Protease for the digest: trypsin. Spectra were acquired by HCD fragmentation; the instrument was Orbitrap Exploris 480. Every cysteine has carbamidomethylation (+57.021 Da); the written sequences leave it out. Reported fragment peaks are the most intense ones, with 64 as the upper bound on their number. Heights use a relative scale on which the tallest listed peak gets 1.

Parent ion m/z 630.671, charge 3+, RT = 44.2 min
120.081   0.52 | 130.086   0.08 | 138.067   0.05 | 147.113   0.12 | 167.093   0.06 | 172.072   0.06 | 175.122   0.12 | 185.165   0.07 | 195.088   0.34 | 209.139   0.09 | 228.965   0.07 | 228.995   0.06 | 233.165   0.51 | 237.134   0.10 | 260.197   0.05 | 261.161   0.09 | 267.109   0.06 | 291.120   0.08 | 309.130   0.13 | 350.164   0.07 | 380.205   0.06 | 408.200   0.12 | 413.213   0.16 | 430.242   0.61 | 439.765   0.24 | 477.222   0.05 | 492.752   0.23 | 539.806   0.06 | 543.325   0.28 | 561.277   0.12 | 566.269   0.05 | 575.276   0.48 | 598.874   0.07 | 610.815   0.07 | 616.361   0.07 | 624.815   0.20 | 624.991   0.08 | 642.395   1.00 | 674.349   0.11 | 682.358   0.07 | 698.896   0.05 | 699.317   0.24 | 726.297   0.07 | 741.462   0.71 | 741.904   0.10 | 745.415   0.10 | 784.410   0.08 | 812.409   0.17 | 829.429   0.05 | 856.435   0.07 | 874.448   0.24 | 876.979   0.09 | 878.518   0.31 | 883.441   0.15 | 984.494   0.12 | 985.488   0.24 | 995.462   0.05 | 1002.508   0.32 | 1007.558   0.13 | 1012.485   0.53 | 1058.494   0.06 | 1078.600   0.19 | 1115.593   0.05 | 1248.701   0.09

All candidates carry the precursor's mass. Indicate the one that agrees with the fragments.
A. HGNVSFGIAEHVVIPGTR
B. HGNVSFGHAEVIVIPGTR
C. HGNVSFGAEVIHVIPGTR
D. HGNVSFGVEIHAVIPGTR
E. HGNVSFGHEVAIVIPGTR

The answer is HGNVSFGIAEHVVIPGTR, option A. Tally of matched b and y ions: 24 for A, 14 for B, 14 for C, 14 for D and 14 for E.

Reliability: 99%
Labelled peaks:
- imm. F, 120.081
- a2, 167.093
- internal-GN, 172.072
- y1, 175.122
- b2, 195.088
- internal-HV-CO, 209.139
- internal-HV, 237.134
- internal-EH, 267.109
- b3-H2O, 291.120
- b3, 309.130
- b7++, 350.164
- a4, 380.205
- b4, 408.200
- y4-NH3, 413.213
- y4, 430.242
- y8++, 439.765
- b5-H2O, 477.222
- y10++, 539.806
- y5, 543.325
- b11-H2O++, 566.269
- b11++, 575.276
- b12++, 624.815
- precursor-NH3+++, 624.991
- y6, 642.395
- b13++, 674.349
- b7, 699.317
- y7, 741.462
- y14++, 741.904
- a8, 784.410
- b8, 812.409
- y17++, 876.979
- y8, 878.518
- b9, 883.441
- a10, 984.494
- b10-NH3, 995.462
- y9, 1007.558
- b10, 1012.485
- y10, 1078.600
- y12, 1248.701